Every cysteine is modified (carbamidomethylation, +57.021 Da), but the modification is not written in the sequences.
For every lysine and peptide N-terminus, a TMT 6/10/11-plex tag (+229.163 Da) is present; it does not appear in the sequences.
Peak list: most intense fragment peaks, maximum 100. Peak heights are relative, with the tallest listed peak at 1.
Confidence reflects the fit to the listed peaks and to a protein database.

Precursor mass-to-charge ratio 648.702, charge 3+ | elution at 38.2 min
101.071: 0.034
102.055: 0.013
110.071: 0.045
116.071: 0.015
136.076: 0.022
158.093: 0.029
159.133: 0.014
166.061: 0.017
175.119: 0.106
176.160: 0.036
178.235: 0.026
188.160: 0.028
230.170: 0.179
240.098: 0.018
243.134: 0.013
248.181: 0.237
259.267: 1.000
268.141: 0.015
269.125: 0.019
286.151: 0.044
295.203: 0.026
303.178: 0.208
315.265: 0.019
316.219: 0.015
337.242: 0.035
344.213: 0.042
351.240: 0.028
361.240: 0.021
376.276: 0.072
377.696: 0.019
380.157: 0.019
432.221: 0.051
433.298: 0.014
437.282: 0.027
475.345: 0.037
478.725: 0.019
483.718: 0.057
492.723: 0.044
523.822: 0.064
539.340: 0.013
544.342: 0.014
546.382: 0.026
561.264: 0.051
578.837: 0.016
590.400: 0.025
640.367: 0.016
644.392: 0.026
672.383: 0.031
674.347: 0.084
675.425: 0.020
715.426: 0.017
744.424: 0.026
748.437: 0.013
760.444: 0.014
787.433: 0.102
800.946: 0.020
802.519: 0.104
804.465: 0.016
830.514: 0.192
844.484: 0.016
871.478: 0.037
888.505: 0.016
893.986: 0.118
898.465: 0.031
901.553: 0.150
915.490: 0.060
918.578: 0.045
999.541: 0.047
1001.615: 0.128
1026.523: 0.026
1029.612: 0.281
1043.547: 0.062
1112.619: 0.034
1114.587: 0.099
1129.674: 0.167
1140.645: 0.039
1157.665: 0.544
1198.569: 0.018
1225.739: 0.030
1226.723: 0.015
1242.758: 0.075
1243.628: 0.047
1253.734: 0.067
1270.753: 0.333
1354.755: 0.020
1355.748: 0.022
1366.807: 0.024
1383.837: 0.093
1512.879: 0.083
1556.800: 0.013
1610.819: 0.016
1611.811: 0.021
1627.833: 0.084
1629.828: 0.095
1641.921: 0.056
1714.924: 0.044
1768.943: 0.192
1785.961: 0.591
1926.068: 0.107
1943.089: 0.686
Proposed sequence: NKEAQQLIEEQR
Match confidence: 99%
Next best: nothing close
Modifications: only the fixed ones; Formula: C77[13C]8H144N22[15N]2O27; Monoisotopic mass: 1943.0842 Da; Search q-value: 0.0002; Neutral mass: 1943.084 Da; Order not fixed by the main ion series: none
Peak annotations: 101.071 (immonium Q) | 102.055 (immonium E) | 158.093 (y_1-NH3+) | 175.119 (y_1+) | 230.170 (whole tag) | 286.151 (y_2-NH3+) | 303.178 (y_2+) | 316.219 (a_1+) | 344.213 (b_1+) | 351.240 (b_2++) | 432.221 (y_3+) | 561.264 (y_4+) | 674.347 (y_5+) | 748.437 (b_9-NH3++) | 787.433 (y_6+) | 800.946 (y_11++) | 802.519 (a_3+) | 830.514 (b_3+) | 898.465 (y_7-NH3+) | 901.553 (b_4+) | 915.490 (y_7+) | 1001.615 (a_5+) | 1026.523 (y_8-NH3+) | 1029.612 (b_5+) | 1043.547 (y_8+) | 1114.587 (y_9+) | 1129.674 (a_6+) | 1140.645 (b_6-NH3+) | 1157.665 (b_6+) | 1242.758 (a_7+) | 1243.628 (y_10+) | 1253.734 (b_7-NH3+) | 1270.753 (b_7+) | 1366.807 (b_8-NH3+) | 1383.837 (b_8+) | 1512.879 (b_9+) | 1641.921 (b_10+)

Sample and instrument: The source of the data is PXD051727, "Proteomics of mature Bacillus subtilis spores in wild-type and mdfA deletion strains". This one is from Bacillus subtilis PY79. Sample details: strain: PY79; material: mature spores; extract: high pH reversed-phase peptide fraction; fraction: 2. Proteolytic enzyme: trypsin. The spectra were recorded on Orbitrap Fusion.